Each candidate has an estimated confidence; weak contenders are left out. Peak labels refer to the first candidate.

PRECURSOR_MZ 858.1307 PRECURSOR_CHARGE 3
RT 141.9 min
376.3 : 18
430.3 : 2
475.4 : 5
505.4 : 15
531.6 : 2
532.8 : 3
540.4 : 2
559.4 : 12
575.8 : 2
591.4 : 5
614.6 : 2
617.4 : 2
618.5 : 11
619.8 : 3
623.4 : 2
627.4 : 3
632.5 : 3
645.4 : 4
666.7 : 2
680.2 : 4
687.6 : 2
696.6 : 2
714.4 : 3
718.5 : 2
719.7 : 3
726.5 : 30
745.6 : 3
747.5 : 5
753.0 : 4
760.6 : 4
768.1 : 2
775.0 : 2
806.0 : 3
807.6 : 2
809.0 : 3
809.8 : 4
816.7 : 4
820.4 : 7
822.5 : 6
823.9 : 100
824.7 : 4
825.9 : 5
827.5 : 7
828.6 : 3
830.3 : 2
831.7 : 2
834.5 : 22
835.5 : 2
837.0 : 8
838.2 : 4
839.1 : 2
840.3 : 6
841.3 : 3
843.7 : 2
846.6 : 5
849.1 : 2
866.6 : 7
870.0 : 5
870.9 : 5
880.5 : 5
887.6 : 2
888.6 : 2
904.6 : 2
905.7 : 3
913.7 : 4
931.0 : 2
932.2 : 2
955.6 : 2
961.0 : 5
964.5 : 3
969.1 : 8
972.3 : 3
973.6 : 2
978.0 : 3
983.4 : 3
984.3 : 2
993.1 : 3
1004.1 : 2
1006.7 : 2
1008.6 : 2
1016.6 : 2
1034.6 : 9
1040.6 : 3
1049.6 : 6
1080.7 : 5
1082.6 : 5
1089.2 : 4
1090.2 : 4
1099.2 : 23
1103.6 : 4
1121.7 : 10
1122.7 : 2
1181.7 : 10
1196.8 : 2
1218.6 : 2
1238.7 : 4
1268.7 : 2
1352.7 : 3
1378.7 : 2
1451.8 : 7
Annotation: 376.3 [y_1 +K(tmt)], 505.4 [y_2 +E], 618.5 [y_3 +L], 747.5 [y_4 +E], 834.5 [y_5 +S], 1121.7 [y_8 +DTA], 696.6 [y_11++ +GNV], 430.3 [b_2 +(tmt)-TV], 559.4 [b_3 +E], 866.6 [b_6 +PPI], 1082.6 [b_8 +SQ(deam)], 1181.7 [b_9 +V], 1238.7 [b_10 +G], 1352.7 [b_11 +N], 1451.8 [b_12 +V], 726.5 [b_12++], 978.0 [b_17++], 1034.6 [b_18++ +L], 1099.2 [b_19++ +E], 1103.6 [y_8-H2O], 835.5 [y_5 isotope], 1122.7 [y_8 isotope]
First choice: (tmt)-TVEPPISQ(deam)VGNVDTASELEK(tmt)
Assignment confidence: probable, 95%
Explained intensity: 37% | Protein's organism: Homo sapiens | Measured neutral mass: 2571.370 Da | Residues whose order the peaks leave open: T1-V2, P4-I6, S7-Q8, D13-A15

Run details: The biological source of the sample is Homo sapiens. The sample: run type: fraction series; strain: Jurkat; material: cells; health: T-cell acute lymphoblastic leukemia cell line; time: 4 hours; tmt channels: vehicle (DMSO) x3, ALV1 1 µM, ALV2 1 µM; fraction: 17. Digestion of the proteins employed trypsin. Mass spectrometer Orbitrap Fusion Lumos, fragmentation CID. Fragment tolerance: 0.5 m/z.